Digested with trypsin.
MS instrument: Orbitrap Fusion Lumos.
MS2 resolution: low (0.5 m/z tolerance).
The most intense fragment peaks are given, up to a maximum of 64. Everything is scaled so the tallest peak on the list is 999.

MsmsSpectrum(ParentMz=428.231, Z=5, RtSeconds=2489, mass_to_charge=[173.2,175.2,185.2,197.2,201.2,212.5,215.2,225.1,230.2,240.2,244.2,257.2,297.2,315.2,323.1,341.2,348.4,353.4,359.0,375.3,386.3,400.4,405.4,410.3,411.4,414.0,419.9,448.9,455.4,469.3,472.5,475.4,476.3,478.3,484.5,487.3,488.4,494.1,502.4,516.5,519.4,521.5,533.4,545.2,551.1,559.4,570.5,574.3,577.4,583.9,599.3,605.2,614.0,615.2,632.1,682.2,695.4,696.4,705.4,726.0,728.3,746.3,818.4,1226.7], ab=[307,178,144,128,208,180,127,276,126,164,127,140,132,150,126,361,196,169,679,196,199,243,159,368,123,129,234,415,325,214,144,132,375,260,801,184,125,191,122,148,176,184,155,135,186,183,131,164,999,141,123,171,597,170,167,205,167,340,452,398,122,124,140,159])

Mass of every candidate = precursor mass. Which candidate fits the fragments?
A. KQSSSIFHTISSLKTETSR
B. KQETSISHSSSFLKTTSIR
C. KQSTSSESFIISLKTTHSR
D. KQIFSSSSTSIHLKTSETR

B, that is, KQETSISHSSSFLKTTSIR. Series b and y, matched ions: 4 for A, 23 for B, 9 for C and 7 for D.

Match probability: 99%
Assignments: y1 = 175.2 | y3 = 375.3 | y4 = 476.3 | y5 = 577.4 | y6 = 705.4 | y6 2+ = 353.4 | y7 = 818.4 | y10 2+ = 570.5 | y11 = 1226.7 | y11 2+ = 614.0 | y12 3+ = 455.4 | y13 2+ = 726.0 | y13 3+ = 484.5 | b2 = 257.2 | b3 = 386.3 | b4 = 487.3 | b4 2+ = 244.2 | b5 = 574.3 | y5-H2O = 559.4 | b4-H2O = 469.3